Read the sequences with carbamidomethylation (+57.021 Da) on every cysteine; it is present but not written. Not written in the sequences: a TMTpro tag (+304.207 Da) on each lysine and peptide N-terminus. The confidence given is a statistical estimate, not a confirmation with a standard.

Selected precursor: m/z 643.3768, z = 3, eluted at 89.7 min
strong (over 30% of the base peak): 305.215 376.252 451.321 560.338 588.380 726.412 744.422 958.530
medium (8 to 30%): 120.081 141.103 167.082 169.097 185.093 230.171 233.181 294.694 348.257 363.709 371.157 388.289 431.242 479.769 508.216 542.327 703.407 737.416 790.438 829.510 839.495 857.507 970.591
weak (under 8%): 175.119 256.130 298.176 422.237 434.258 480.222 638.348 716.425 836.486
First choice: APSPSLLPASDHK
Probability correct: 0.99
Could also be: none
Modifications: only the fixed ones | Share of listed intensity explained: 88% | Bonds covered: 10 of 12 | Measured neutral mass: 1927.109 Da | Order not shown by the fragments: P2-S3, P4-S5
Interpreted peaks:
141.103 internal PA-CO
167.082 internal PS-H2O
169.097 internal PA
185.093 internal PS
256.130 internal PAS
294.694 y2++
298.176 internal PSL
305.215 cleaved tag
348.257 a1
371.157 internal PASD
376.252 b1
422.237 y5-H2O++
431.242 y5++
451.321 y1
479.769 y6++
508.216 internal PASDH
542.327 b3-H2O
560.338 b3
588.380 y2
703.407 y3
716.425 a5
726.412 b5-H2O
744.422 b5
790.438 y4
829.510 a6
839.495 b6-H2O
857.507 b6
958.530 y6
970.591 b7

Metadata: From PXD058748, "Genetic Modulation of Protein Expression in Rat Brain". The origin of the sample is Rattus norvegicus. Experimental condition: material: whole brain. The proteins underwent trypsin digestion. The fragmentation method was HCD, and the measurements were made on Orbitrap Fusion.